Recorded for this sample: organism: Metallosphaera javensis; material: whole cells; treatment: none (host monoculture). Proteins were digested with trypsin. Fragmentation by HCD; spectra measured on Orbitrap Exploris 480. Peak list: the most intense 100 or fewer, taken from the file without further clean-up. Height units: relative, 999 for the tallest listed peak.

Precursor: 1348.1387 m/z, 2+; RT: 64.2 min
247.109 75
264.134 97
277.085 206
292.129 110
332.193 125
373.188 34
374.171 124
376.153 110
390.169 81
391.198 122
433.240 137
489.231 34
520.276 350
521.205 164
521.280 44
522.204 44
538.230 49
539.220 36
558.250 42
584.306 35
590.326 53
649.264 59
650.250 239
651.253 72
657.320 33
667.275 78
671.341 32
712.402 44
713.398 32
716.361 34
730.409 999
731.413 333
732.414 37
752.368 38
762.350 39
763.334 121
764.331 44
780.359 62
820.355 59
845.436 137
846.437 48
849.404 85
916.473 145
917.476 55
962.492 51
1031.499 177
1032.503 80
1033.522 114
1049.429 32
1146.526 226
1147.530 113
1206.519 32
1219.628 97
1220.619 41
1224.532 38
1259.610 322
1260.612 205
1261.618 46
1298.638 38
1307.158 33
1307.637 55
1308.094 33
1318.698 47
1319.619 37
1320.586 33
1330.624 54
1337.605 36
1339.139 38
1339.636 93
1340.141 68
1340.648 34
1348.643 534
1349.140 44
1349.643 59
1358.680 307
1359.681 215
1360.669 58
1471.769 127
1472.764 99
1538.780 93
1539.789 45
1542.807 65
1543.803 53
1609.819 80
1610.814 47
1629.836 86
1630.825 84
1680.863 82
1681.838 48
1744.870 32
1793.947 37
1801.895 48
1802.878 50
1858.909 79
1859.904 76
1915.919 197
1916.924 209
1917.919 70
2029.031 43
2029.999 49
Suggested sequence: none found